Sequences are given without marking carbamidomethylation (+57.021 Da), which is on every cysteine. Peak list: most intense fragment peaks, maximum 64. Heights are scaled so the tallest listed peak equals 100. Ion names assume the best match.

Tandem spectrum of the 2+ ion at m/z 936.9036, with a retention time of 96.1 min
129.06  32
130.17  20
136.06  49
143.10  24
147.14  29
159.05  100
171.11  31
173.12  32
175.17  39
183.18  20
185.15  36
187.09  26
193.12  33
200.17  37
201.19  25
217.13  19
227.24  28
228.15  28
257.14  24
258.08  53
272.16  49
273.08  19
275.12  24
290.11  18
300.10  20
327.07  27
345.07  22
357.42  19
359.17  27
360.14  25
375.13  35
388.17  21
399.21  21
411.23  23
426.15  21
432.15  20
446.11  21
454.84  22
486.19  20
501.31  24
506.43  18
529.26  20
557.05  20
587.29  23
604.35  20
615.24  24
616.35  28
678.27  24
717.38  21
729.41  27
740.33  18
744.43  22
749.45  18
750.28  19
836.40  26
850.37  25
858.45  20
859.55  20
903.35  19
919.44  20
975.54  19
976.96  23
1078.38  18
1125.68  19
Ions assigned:
147.14,y1
275.12,y2
836.40,y7
375.13,b3
446.11,b4
678.27,b6
129.06,y1-H2O
257.14,y2-H2O
486.19,y4-NH3
171.11,b2-H2O
159.05,immonium W
Candidate sequences:
* GMWAMTDLMADM(+15.99)VEQK 45%
* GMWAMTDLM(+15.99)ADMVEQK 35%
* GMWAM(+15.99)TDLMADMVEQK 5%
Taxon: Mycolicibacterium smegmatis
Observed mass: 1871.793 Da

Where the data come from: Organism(s): Mycolicibacterium smegmatis. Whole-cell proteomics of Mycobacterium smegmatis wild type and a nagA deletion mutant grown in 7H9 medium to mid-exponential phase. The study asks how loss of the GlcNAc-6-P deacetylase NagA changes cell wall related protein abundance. Conditions of this sample: material: whole cells; medium: Middlebrook 7H9; time: mid-exponential phase (OD600 0.8); genotype: nagA deletion mutant. Cleavage enzyme: trypsin. Instrument: Orbitrap Fusion. Fragments were measured at unit resolution, so match them within 0.5 m/z.